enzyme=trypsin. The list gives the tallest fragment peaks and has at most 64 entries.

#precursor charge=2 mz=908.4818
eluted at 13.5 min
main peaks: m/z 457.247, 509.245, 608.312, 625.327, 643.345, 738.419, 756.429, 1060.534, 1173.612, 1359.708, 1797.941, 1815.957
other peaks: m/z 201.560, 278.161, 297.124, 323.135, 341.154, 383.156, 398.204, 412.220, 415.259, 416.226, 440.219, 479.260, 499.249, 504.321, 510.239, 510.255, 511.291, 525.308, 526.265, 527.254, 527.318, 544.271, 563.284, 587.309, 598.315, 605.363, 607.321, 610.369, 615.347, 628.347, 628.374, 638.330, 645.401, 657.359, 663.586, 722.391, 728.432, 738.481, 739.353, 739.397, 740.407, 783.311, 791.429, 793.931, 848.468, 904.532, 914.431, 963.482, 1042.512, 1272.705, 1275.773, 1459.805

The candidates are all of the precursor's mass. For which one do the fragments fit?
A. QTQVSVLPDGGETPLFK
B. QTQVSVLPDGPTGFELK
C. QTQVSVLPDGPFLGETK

A, which is QTQVSVLPDGGETPLFK.

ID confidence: 0.99
Assignments: b4-NH3+ = 440.219 | b4+ = 457.247 | y4+ = 504.321 | b5-H2O+ = 526.265 | b5-NH3+ = 527.254 | b5+ = 544.271 | y11++ = 587.309 | y5+ = 605.363 | a6+ = 615.347 | b6-H2O+ = 625.327 | b6+ = 643.345 | a7+ = 728.432 | b7-H2O+ = 738.419 | b7-NH3+ = 739.397 | b7+ = 756.429 | y7+ = 791.429 | y15++ = 793.931 | y9+ = 963.482 | y10-H2O+ = 1042.512 | y10+ = 1060.534 | y11+ = 1173.612 | y12+ = 1272.705 | y13+ = 1359.708 | p+ = 1815.957